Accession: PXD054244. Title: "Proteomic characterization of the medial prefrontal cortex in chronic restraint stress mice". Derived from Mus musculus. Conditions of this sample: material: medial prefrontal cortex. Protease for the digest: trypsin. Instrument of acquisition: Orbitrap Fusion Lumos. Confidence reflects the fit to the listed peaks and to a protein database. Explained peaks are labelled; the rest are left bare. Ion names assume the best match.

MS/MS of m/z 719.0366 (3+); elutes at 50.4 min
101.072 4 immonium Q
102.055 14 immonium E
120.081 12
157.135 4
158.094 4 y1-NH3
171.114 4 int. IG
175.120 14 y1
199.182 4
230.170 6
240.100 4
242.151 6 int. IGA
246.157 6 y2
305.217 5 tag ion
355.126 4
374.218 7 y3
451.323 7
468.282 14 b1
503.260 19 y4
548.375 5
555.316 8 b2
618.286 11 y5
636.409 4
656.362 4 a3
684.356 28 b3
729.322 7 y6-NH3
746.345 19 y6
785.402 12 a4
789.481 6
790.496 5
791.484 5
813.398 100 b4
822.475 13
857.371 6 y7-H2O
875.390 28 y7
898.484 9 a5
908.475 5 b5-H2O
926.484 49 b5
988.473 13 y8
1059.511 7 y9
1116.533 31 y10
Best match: [TMTpro]-YSEELIGALEQDEQAR 0.99
Mods: a TMTpro tag on the N-terminus | Theoretical neutral mass: 2154.0765 Da | Error: +5.3 ppm | Bonds covered: 15 of 15 | Protein match: Plexin-A2 (Plxna2, P70207) | Location: 1860-1875 | Order not shown by the fragments: none